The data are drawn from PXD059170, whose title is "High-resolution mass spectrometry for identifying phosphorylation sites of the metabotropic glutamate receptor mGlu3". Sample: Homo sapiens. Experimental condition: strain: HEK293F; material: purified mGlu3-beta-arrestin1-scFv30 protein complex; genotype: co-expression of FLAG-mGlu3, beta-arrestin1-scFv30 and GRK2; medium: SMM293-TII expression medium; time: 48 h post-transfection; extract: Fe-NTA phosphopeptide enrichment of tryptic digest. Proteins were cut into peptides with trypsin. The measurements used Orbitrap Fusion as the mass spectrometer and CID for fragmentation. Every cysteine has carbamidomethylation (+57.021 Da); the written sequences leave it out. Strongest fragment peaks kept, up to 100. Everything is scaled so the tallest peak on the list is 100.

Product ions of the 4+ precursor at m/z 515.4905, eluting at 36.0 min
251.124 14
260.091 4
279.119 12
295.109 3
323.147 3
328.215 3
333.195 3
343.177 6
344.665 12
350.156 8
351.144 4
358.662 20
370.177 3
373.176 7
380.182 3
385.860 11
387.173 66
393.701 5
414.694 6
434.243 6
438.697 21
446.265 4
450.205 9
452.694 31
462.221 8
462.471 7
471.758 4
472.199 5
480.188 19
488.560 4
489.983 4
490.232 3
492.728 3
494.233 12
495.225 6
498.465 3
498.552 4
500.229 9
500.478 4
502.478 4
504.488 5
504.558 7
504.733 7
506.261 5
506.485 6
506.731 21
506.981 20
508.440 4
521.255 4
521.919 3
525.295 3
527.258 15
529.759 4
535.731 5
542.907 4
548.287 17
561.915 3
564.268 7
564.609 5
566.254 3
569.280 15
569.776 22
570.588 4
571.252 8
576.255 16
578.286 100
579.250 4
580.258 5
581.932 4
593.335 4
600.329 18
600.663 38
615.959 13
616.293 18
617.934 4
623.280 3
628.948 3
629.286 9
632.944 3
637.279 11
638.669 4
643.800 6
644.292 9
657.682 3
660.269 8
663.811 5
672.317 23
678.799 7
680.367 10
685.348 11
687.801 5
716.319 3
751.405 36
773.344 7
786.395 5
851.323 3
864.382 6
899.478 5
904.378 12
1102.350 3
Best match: (fo)-GQHEVHGMPSANTHNTWK
ID confidence: medium
Precursor neutral mass: 2057.933 Da
Annotated peaks: a3 at 323.147; y2 at 333.195; y5^2 at 343.177; b3 at 351.144; b6^2 at 358.662; internal-PSAN at 370.177; y10^3 at 385.860; b7^2 at 387.173; y6^2 at 393.701; y3 at 434.243; b8^2 at 452.694; y16^4 at 462.221; y16^4 isotope at 462.471; b4 at 480.188; y13^3 at 494.233; b14^3 at 504.558; y14^3 at 527.258; y9^2 at 529.759; b10-H2O^2 at 535.731; y4 at 548.287; y10-H2O^2 at 569.280; y10-NH3^2 at 569.776; b11-H2O^2 at 571.252; b16^3 at 576.255; y10^2 at 578.286; b11^2 at 580.258; y16^3 at 615.959; y16^3 isotope at 616.293; b12^2 at 637.279; y11^2 at 643.800; y12-NH3^2 at 663.811; y12^2 at 672.317; b13-H2O^2 at 678.799; y5 at 685.348; b13^2 at 687.801; b6 at 716.319; b7 at 773.344; y6 at 786.395; b8 at 904.378